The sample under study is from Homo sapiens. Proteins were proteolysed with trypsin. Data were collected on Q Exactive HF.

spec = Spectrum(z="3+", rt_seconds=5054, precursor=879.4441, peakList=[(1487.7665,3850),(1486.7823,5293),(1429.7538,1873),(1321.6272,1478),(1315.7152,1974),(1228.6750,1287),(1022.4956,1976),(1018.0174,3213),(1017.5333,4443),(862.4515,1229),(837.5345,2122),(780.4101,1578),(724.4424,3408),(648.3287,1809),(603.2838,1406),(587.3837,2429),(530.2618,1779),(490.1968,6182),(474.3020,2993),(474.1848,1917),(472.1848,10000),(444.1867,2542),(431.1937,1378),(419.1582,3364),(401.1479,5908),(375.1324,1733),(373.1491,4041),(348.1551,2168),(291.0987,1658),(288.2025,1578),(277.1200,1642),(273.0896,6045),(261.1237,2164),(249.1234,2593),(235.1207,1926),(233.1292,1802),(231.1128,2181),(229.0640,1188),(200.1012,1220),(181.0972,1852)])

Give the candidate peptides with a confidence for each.
[+42.0106]-TM[+15.9949]QALPYSTVGNSNNYLHLSVLR (90%)

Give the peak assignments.
- internal-QA, 200.1012
- internal-PY-CO, 233.1292
- internal-PY, 261.1237
- b2-H2O, 273.0896
- y2, 288.2025
- b2, 291.0987
- internal-PYS, 348.1551
- internal-GNSN, 373.1491
- b3-H2O, 401.1479
- b3, 419.1582
- b4-H2O, 472.1848
- y4, 474.3020
- b4, 490.1968
- y5, 587.3837
- b5, 603.2838
- y6, 724.4424
- y7, 837.5345
- y18(2+), 1017.5333
- y10, 1228.6750
- y11, 1315.7152
- b12, 1321.6272
- y12, 1429.7538
- y13, 1486.7823

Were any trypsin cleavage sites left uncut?
None.